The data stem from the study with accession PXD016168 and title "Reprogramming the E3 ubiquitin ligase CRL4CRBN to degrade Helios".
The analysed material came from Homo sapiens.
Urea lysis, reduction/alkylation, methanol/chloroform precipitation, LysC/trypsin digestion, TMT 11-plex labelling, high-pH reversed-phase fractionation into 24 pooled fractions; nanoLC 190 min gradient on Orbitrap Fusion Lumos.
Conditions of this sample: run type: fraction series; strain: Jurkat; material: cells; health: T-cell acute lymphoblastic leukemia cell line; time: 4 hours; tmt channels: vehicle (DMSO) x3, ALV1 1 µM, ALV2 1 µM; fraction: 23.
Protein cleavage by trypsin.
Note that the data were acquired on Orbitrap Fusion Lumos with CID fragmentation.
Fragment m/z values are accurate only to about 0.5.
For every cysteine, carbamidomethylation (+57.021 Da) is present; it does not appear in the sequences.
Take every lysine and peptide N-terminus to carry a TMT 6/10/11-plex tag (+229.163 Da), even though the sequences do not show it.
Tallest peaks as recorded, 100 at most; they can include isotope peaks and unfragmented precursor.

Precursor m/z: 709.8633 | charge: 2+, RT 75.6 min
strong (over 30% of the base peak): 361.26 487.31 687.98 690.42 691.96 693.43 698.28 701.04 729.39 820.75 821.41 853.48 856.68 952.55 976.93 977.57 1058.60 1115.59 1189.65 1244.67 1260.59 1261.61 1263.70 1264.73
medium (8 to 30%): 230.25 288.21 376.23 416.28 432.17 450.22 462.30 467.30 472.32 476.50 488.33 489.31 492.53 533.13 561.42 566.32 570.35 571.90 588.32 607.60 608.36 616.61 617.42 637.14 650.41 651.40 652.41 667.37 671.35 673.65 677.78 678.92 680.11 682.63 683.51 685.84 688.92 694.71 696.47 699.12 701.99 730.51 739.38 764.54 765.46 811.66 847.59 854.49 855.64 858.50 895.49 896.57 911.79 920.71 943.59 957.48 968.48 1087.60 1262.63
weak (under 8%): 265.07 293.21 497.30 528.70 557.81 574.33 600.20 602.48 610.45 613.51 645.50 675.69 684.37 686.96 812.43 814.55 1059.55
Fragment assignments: 467.30 = y3 +YER; 566.32 = y4 +V; 729.39 = y5 +Y; 858.50 = y6 +E; 957.48 = y7 +V; 1058.60 = y8 +T; 361.26 = b1 +M; 462.30 = b2 +T; 561.42 = b3 +V; 690.42 = b4 +E; 853.48 = b5 +Y; 952.55 = b6 +V; 1115.59 = b7 +Y; 1244.67 = b8 +E; 450.22 = y3-NH3; 1087.60 = a7; 701.04 = prec-H2O^2; 730.51 = y5+i; 854.49 = b5+i; 1059.55 = y8+i
Suggested sequence: MTVEYVYER [confident, 99%]
Formula: C61[13C]4H100N13[15N]O19S; Precursor error: +0.4 ppm; Share of listed intensity explained: 37%; Bonds covered: 8 of 8; Species: Homo sapiens; Order not shown by the fragments: none